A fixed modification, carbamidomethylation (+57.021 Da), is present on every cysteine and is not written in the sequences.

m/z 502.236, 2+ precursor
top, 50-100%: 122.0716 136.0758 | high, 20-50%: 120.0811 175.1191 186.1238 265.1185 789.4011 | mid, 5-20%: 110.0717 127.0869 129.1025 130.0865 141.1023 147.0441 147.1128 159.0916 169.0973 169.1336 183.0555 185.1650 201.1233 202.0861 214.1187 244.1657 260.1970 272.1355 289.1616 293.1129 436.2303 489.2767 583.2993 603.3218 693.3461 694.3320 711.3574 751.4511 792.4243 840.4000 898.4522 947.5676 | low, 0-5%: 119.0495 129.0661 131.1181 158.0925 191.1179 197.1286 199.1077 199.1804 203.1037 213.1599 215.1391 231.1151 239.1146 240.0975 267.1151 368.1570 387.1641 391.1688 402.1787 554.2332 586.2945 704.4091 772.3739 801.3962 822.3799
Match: YEQFFNR (99%)
Mods: none; Elemental formula: C47H62N12O13; Backbone bonds with an ion: 6 of 6; From protein: Cytochrome c oxidase subunit 5A, mitochondrial (LOC118277736, A0A2H1VMS2); Protein's organism: Spodoptera frugiperda; Residues the ladder does not order: none
Fragment assignments: [(120.0811, "immonium F"), (136.0758, "immonium Y"), (158.0925, "y1-NH3"), (175.1191, "y1"), (265.1185, "a2"), (272.1355, "y2-NH3"), (289.1616, "y2"), (293.1129, "b2"), (436.2303, "y3"), (583.2993, "y4"), (694.3320, "y5-NH3"), (711.3574, "y5"), (840.4000, "y6")]

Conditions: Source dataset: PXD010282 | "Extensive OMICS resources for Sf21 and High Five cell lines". Organisms in this study: Spodoptera frugiperda and Trichoplusia ni. The sample: strain: Sf21; material: cells; extract: tryptic peptides, high pH reversed-phase prefractionated; method: MaxQuant Andromeda peak list, HCD FTMS. Proteins were cut into peptides with trypsin. Fragment m/z values are singly charged equivalents where a charge could be assigned, and as recorded otherwise.